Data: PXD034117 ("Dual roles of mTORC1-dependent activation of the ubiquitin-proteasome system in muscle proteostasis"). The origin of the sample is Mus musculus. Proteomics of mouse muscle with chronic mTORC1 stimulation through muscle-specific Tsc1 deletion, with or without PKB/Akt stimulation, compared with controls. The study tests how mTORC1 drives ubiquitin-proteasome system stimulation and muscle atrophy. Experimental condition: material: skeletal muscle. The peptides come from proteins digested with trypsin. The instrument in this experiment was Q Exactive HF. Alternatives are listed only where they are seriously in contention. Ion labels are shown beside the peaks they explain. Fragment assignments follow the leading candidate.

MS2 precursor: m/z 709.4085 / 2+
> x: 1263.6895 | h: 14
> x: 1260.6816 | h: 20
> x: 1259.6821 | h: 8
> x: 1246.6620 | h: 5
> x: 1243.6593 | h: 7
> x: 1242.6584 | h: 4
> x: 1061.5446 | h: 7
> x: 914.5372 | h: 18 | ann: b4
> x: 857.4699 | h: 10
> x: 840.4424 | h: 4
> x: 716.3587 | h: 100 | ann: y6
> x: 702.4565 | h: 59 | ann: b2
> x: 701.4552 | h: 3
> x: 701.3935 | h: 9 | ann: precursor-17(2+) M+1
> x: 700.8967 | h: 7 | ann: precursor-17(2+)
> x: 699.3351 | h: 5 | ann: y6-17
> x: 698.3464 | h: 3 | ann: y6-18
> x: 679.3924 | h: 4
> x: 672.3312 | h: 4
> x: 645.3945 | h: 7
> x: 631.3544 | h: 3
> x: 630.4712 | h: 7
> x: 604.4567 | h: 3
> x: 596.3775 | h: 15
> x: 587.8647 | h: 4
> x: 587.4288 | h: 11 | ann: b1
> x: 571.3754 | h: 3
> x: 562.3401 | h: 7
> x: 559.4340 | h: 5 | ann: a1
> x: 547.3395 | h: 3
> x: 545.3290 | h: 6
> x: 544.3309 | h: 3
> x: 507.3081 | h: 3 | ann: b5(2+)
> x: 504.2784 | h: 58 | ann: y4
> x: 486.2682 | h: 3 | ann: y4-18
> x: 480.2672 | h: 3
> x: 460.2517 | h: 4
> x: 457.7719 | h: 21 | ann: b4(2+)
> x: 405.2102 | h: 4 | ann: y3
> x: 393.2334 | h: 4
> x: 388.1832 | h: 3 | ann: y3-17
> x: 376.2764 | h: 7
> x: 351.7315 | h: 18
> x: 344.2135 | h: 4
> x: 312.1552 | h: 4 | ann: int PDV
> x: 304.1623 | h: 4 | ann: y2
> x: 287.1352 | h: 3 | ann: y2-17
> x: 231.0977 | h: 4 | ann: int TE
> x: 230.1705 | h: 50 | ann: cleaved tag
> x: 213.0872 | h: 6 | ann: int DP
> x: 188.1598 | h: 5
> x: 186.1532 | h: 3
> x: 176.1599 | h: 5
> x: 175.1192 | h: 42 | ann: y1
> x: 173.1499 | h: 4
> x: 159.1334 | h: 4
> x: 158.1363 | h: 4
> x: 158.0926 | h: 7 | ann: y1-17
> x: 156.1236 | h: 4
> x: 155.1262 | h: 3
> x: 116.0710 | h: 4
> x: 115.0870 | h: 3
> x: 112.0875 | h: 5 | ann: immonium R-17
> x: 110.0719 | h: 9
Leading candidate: (+229.16)-K(+229.16)DPDVTER (confidence 99%)
Modified residues: a TMT 6/10/11-plex tag on the N-terminus and a TMT 6/10/11-plex tag on K1
Molecular formula: C55[13C]8H106N14[15N]2O20
Mass error: +3.2 ppm
Intensity explained: 64%
Backbone bonds with an ion: 6 of 7
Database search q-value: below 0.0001
From protein: Supervillin (Svil, Q8K4L3)
Residues: 136-143